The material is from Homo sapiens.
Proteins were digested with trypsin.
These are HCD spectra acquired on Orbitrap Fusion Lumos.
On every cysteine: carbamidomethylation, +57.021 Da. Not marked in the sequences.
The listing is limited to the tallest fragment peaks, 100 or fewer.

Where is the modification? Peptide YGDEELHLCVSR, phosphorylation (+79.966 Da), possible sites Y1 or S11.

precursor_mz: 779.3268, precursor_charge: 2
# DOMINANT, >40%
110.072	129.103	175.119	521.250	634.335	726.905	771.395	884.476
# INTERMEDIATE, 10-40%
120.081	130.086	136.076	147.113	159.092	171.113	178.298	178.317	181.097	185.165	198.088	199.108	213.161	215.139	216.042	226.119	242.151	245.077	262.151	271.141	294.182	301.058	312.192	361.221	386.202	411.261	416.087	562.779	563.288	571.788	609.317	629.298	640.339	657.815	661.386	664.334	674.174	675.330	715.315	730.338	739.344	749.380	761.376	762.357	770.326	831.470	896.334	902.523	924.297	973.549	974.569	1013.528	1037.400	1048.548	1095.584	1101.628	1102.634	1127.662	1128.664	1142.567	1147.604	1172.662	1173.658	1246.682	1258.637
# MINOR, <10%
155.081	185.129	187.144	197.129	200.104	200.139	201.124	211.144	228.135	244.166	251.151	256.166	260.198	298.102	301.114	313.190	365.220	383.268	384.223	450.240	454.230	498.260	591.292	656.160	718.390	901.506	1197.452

Ion(s) y4 at 521.250, y5 at 634.335 and y6 at 771.395: match for Y1, no match for S11. Site = Y1; peptide = Y(+79.97)GDEELHLCVSR.

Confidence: very strong
Ion assignments: y1 (175.12), y2 (262.15), y3 (361.22), y4 (521.25), y5 (634.34), y6 (771.40), y6^2 (386.20), y7 (884.48), y8 (1013.53), y9 (1142.57), y9^2 (571.79), y10^2 (629.30), y11^2 (657.82), b2 (301.06), b3 (416.09), b5 (674.17), b8 (1037.40), y8-H2O^2 (498.26), y9-H2O^2 (562.78), b5-H2O (656.16), a1 (216.04), precursor-H3PO4^2 (730.34), precursor-H2O^2 (770.33), int DE (245.08), int LH (251.15), immonium H (110.07), immonium Y (136.08)